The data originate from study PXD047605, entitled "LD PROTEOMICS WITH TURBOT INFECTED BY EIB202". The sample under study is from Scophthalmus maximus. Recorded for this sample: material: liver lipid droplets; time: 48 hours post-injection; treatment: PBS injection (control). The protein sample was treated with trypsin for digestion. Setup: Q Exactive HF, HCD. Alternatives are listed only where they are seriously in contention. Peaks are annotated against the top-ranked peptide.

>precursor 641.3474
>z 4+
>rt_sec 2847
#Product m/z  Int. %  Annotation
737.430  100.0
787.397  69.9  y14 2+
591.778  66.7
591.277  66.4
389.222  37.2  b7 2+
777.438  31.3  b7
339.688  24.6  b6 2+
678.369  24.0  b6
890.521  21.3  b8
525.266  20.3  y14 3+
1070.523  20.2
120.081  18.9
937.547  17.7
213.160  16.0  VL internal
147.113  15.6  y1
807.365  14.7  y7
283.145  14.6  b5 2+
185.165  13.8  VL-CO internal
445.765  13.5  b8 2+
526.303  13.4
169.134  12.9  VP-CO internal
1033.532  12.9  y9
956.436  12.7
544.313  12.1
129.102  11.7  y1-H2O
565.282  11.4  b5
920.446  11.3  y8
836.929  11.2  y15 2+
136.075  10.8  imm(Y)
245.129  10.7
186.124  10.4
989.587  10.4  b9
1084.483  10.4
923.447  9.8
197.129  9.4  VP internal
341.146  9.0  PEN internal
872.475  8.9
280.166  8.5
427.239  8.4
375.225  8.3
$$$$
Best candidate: RGHDVLVLVPENSLLIHDSASYK
Confidence in the match: probable, 90%
Modified residues: none | Formula: C114H184N32O35 | Precursor mass error: +0.1 ppm | Intensity explained: 51% | Cleavages seen: 9 of 22 | Order not shown by the fragments: R1-V5, P10-L14, H17-Y22